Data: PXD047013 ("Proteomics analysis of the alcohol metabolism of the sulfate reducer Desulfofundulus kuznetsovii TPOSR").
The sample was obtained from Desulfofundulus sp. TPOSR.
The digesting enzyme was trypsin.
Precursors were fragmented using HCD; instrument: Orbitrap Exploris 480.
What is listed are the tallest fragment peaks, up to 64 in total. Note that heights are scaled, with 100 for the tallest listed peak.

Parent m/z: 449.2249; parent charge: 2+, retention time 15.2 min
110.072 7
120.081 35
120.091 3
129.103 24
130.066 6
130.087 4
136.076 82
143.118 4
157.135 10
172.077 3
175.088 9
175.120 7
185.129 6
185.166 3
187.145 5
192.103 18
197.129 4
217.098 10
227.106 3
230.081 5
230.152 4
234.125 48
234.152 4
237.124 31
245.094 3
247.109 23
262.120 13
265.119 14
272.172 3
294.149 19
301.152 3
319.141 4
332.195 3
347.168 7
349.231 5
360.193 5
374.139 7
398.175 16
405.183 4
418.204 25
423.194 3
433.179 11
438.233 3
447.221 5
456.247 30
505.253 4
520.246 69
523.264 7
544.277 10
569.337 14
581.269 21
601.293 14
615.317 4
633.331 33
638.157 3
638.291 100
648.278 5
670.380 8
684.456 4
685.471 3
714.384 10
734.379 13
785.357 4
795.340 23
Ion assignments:
294.149  y2
423.194  y3
520.246  y4
633.331  y5
734.379  y6
265.119  b2
129.103  y1-H2O
130.087  y1-NH3
230.152  y2-CH4SO
405.183  y3-H2O
456.247  y4-CH4SO
615.317  y5-H2O
670.380  y6-CH4SO
247.109  b2-H2O
360.193  b3-H2O
237.124  a2
374.139  int. PEM(+15.99)
136.076  imm. Y
Best match: YTLPEM(+15.99)K
Conf.: high, 99%
Molecular formula: C40H64N8O13S
Precursor mass error: +4.3 ppm
Intensity explained: 42%
Bond coverage: 5 of 6
Protein: Adenylosuccinate lyase (SAMN02745219_02436, A0A1M6IVM6)
Location: 5-11
Order not fixed by the main ion series: M6-K7